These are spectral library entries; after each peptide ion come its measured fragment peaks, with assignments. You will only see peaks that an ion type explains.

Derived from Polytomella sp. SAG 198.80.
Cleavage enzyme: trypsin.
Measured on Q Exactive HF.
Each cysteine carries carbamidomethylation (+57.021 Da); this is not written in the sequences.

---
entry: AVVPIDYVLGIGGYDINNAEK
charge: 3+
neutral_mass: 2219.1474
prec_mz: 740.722
masses: [102.055, 129.102, 130.086, 136.076, 143.118, 147.113, 171.112, 183.149, 197.128, 201.123, 211.144, 228.134, 229.117, 270.184, 326.170, 461.237, 489.234, 575.274, 758.406, 803.393, 1023.470, 1080.490, 1363.673]
heights: [1, 6, 3, 9, 8, 5, 14, 5, 3, 7, 5, 5, 4, 4, 17, 12, 18, 24, 25, 33, 48, 100, 48]
annotation: ["Imm-E", "y1-H2O", "y1-NH3", "Imm-Y", "a2", "y1", "b2", "int(PI-CO)", "int(VP)", "int(ID-CO)", "int(PI)", "int(IN)", "int(ID)", "b3", "int(PID)", "y4", "int(PIDY)", "y5", "b7", "y7", "y9", "y10", "y13"]
Probability correct: 99%

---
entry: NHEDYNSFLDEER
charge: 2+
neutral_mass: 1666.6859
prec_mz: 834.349
masses: [110.071, 175.119, 235.082, 252.109, 267.110, 304.161, 364.125, 381.149, 415.194, 433.202, 479.152, 496.177, 548.228, 661.307, 773.298, 777.340, 895.402, 992.426, 1009.460, 1172.522, 1287.550, 1398.569, 1416.597]
heights: [2, 3, 10, 13, 1, 6, 3, 6, 1, 10, 5, 5, 5, 7, 4, 4, 19, 5, 33, 59, 76, 30, 100]
annotation: ["Imm-H", "y1", "b2-NH3", "b2", "int(HE)", "y2", "b3-NH3", "b3", "y3-H2O", "y3", "b4-NH3", "b4", "y4", "y5", "b6", "y12(2+)", "y7", "y8-NH3", "y8", "y9", "y10", "y11-H2O", "y11"]
Probability correct: 99%

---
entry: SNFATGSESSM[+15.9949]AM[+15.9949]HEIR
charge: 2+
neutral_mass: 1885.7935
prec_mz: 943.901
masses: [120.081, 175.120, 185.056, 202.082, 288.203, 349.150, 417.245, 420.189, 521.233, 554.302, 637.337, 683.792, 708.375, 772.368, 863.342, 1029.475, 1093.487, 1302.571, 1366.556, 1474.649]
heights: [2, 3, 1, 21, 7, 25, 7, 4, 5, 17, 6, 9, 8, 11, 10, 65, 52, 100, 24, 33]
annotation: ["Imm-F", "y1", "b2-NH3", "b2", "y2", "b3", "y3", "b4", "b5", "y4", "y5-CH4SO", "y12(2+)", "y6-CH4SO", "y6", "b9-H2O", "y9-CH4SO", "y9", "y12-CH4SO", "y12", "y14-CH4SO"]
Probability correct: 99%

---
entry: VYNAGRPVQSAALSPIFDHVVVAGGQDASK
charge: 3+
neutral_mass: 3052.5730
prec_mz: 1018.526
masses: [110.071, 129.102, 147.112, 234.143, 305.180, 400.157, 420.205, 451.228, 473.235, 499.228, 536.776, 563.290, 572.299, 584.306, 599.288, 605.286, 607.811, 610.294, 662.309, 707.865, 709.358, 715.342, 733.340, 820.416, 832.412, 857.452, 886.452, 931.477, 1012.520, 1030.547, 1062.045, 1111.578, 1143.574, 1152.605, 1161.112, 1167.595, 1187.611, 1196.618, 1214.615, 1282.606, 1299.698, 1327.708, 1386.738, 1396.709, 1414.732, 1429.690, 1624.849, 1639.820, 1886.970]
heights: [1, 1, 1, 3, 2, 2, 3, 1, 5, 3, 3, 5, 6, 4, 2, 3, 9, 5, 17, 1, 6, 5, 27, 14, 29, 4, 2, 64, 52, 39, 41, 39, 13, 5, 10, 17, 6, 16, 31, 22, 20, 36, 28, 21, 100, 9, 24, 32, 92]
annotation: ["Imm-H", "y1-H2O", "y1", "y2", "y3", "int(FDH)", "y4", "int(DHVV)", "int(PIFD)", "int(FDHV)", "b10(2+)", "b11-H2O(2+)", "b11(2+)", "y12(2+)", "b12-NH3(2+)", "y6", "b12(2+)", "int(PIFDH)", "y7", "b14(2+)", "int(PIFDHV)", "y8-H2O", "y8", "y16(2+)", "y9", "b8", "b17(2+)", "y10", "b19(2+)", "y11", "b20(2+)", "b21(2+)", "b11", "b22-NH3(2+)", "b22(2+)", "y12", "b23-H2O(2+)", "b23(2+)", "b12", "y13", "a13", "b13", "a14", "b14-H2O", "b14", "y14", "b16", "y16", "b18"]
Probability correct: 99%

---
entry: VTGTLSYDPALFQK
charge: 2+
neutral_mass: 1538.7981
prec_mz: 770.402
masses: [120.080, 147.112, 173.128, 183.112, 201.123, 240.133, 242.112, 258.143, 260.123, 275.169, 276.134, 282.180, 284.124, 341.180, 359.191, 366.128, 397.206, 422.237, 429.246, 454.262, 479.213, 535.320, 557.307, 606.359, 686.385, 703.411, 818.434, 981.503, 1068.531, 1181.607, 1339.682]
heights: [2, 1, 4, 1, 4, 3, 4, 3, 3, 2, 1, 3, 1, 6, 4, 1, 2, 15, 2, 1, 1, 10, 3, 2, 6, 100, 17, 21, 72, 21, 16]
annotation: ["Imm-F", "y1", "a2", "b2-H2O", "b2", "b3-H2O", "int(TGT-H2O)", "b3", "int(TGT)", "y2", "int(FQ)", "int(PAL)", "int(DPA)", "b4-H2O", "b4", "int(SYD)", "int(DPAL)", "y3", "int(PALF)", "b5-H2O", "int(LSYD)", "y4", "int(PALFQ)", "y5", "y6-NH3", "y6", "y7", "y8", "y9", "y10", "y12"]
Probability correct: 99%